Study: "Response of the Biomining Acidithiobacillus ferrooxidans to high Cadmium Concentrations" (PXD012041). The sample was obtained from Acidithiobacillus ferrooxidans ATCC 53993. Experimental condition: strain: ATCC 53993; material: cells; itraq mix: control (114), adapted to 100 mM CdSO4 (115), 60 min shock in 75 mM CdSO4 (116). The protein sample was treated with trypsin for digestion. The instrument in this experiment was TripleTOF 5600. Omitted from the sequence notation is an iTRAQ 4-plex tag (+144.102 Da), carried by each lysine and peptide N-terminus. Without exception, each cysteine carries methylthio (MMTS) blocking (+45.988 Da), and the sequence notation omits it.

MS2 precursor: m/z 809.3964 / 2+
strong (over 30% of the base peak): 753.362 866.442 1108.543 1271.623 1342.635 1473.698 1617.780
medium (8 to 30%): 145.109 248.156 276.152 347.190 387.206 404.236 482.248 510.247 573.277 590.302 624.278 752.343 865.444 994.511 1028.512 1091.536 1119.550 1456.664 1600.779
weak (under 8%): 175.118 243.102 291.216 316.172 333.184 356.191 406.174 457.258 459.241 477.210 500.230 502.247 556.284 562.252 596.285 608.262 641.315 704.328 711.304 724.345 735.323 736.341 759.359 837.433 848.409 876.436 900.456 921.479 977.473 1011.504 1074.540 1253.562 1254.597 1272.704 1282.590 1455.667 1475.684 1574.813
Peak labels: y1 (175.118); y3 (333.184); y5 (590.302); y6 (753.362); y7 (866.442); y8 (994.511); y9 (1108.543); y10 (1271.623); y11 (1342.635); b1 (276.152); b2 (347.190); b3 (510.247); b5 (752.343); b6 (865.444); b7 (1028.512); y4-NH3 (387.206); y5-NH3 (573.277); y6-NH3 (736.341); y8-NH3 (977.473); y9-NH3 (1091.536); y10-NH3 (1254.597); b5-NH3 (735.323); b6-NH3 (848.409); a1 (248.156); a3 (482.248); a6 (837.433); precursor (1617.780); internal-NQL (356.191); internal-AYNQ (477.210); whole tag (145.109)
Interpretation: MAYNQLYWASAR [very high, 99%]
Modified residues: only the fixed ones | Formula: C71[13C]3H108N19[15N]O19S | Calculated monoisotopic mass: 1616.7891 Da | Mass error: -6.7 ppm | Matched intensity: 65% | Protein match: NAD(P)/FAD-dependent oxidoreductase (DN052_09350, A0A2W1K2S0) | Taxon: Acidithiobacillus ferrooxidans | Order taken from the database: W8-A9, S10-A11